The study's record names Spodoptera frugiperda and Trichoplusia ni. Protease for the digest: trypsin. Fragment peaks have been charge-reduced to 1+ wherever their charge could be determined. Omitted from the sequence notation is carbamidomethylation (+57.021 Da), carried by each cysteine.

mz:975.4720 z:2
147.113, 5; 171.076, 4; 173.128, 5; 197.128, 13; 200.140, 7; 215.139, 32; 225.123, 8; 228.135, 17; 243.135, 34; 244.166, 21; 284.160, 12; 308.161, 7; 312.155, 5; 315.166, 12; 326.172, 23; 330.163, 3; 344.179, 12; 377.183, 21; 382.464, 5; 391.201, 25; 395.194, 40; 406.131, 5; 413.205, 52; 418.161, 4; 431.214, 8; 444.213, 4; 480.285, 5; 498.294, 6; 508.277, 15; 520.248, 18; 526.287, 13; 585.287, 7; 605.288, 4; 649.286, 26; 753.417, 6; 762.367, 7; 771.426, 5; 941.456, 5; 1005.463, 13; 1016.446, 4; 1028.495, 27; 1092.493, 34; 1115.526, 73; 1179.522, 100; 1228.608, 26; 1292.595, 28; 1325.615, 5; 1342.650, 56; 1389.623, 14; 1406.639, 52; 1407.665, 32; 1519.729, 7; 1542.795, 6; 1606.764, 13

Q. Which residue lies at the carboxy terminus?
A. K, that is, lysine.

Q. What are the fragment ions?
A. 147.113 y1 | 244.166 y2 | 391.201 y3 | 520.248 y4 | 649.286 y5 | 762.367 y6 | 1005.463 y8 | 1092.493 y9 | 1179.522 y10 | 1292.595 y11 | 1406.639 y12 | 1519.729 y13 | 1606.764 y14 | 243.135 b2 | 344.179 b3 | 431.214 b4 | 771.426 b7 | 585.287 y5-64 | 941.456 y8-64 | 1028.495 y9-64 | 1115.526 y10-64 | 1228.608 y11-64 | 1342.650 y12-64 | 1389.623 y12-17 | 225.123 b2-18 | 326.172 b3-18 | 413.205 b4-18 | 526.287 b5-18 | 753.417 b7-18 | 215.139 a2 | 200.140 internal-IN-28 | 228.135 internal-IN | 315.166 internal-SIN | 406.131 internal-EEM(ox)

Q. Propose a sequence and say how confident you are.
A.
#1 ELTSINLSSNEIEEM(ox)PK, probability 0.99

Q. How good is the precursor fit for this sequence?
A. Expected m/z 975.4722; deviation -0.3 ppm.

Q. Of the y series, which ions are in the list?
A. y1, y2, y3, y4, y5, y6, y8, y9, y10, y11, y12, y13 and y14.

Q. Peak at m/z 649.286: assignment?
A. m/z 649.286 is assigned as y5, that is, the last 5 residues (EEMPK), charge 1+.

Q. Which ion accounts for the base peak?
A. The signal at m/z 1179.522 is annotated y10: the last 10 residues (SSNEIEEMPK), charge 1+.